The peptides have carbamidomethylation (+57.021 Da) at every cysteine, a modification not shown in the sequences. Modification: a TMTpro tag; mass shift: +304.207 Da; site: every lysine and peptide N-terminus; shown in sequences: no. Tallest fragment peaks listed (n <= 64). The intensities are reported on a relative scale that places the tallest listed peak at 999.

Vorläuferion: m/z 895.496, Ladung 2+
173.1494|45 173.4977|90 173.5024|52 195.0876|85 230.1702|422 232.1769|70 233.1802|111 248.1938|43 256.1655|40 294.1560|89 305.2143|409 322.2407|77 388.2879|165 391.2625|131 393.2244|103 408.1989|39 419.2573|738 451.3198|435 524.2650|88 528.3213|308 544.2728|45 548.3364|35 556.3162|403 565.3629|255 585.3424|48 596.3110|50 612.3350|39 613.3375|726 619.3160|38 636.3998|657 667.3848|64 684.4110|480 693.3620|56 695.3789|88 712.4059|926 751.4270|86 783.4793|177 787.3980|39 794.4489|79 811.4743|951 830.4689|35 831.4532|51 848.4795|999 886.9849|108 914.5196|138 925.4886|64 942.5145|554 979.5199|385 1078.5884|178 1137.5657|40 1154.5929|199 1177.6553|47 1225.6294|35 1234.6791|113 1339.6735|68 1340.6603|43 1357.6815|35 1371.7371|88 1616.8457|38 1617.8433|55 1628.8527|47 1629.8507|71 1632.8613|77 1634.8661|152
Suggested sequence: NHGVVMPDANK (firm)
Calculated mass: 1788.9802 Da; Matched intensity: 84%; Bond coverage: 10 of 10; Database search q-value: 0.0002; From protein: Methylmalonate-semialdehyde/malonate-semialdehyde dehydrogenase [acylating], mitochondrial (Aldh6a1, Q02253); Species: Rattus norvegicus; Measured neutral mass: 1788.977 Da; Residues the ladder does not order: none
Peak identities: internal HG 195.0876, internal GVV 256.1655, internal HGV 294.1560, intact tag 305.2143, a1+ 391.2625, internal HGVV 393.2244, b1+ 419.2573, y1+ 451.3198, a2+ 528.3213, y2-NH3+ 548.3364, b2+ 556.3162, y2+ 565.3629, a3+ 585.3424, b3-NH3+ 596.3110, b3+ 613.3375, y3+ 636.3998, a4+ 684.4110, b4-NH3+ 695.3789, b4+ 712.4059, y4+ 751.4270, a5+ 783.4793, b5-NH3+ 794.4489, b5+ 811.4743, y5-H2O+ 830.4689, y5-NH3+ 831.4532, y5+ 848.4795, precursor-NH3++ 886.9849, a6+ 914.5196, b6-NH3+ 925.4886, b6+ 942.5145, y6+ 979.5199, y7+ 1078.5884, b8-NH3+ 1137.5657, b8+ 1154.5929, y8+ 1177.6553, b9+ 1225.6294, y9+ 1234.6791, b10+ 1339.6735, y10+ 1371.7371

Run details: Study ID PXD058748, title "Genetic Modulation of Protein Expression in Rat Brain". In terms of species, the sample is from Rattus norvegicus. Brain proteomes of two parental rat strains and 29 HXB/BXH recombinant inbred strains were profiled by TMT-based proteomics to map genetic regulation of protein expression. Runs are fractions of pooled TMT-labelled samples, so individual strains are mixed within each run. Sample details: material: whole brain. Protein cleavage by trypsin. The spectra come from Orbitrap Fusion, and fragmentation was by HCD.